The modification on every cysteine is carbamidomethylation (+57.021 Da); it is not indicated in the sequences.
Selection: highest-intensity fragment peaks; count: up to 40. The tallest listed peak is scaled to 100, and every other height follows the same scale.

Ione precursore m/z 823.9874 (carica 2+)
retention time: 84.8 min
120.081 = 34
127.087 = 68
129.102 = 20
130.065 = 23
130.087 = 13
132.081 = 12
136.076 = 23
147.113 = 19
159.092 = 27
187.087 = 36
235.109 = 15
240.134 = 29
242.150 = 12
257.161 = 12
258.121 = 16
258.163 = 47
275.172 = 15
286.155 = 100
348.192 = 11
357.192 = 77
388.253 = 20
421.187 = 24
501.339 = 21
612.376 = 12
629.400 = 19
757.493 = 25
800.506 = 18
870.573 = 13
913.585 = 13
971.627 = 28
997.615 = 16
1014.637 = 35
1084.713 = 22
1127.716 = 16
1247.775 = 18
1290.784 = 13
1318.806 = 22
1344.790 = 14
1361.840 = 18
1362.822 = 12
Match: VWAYLTIK(carb)QLLQK
Estimated probability: 0.90
Error: +2.8 ppm; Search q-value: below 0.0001; Species: Dreissena polymorpha; Observed mass: 1645.960 Da; Residues the ladder does not order: V1-W2
Identified fragments:
  129.102 y1-H2O
  130.087 y1-NH3
  136.076 imm Y
  147.113 y1
  159.092 imm W
  235.109 AY internal
  242.150 QL internal
  257.161 y2-H2O
  258.163 a2
  275.172 y2
  286.155 b2
  348.192 AYL internal
  357.192 b3
  388.253 y3
  421.187 WAY internal
  501.339 y4
  612.376 y5-NH3
  629.400 y5
  800.506 y6
  913.585 y7
  997.615 y8-NH3
  1014.637 y8
  1127.716 y9
  1290.784 y10
  1344.790 y11-NH3

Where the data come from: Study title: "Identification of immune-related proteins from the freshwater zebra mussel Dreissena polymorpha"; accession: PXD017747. The material is from Dreissena polymorpha. Peptides were generated by digestion with trypsin. Which instrument? Q Exactive HF.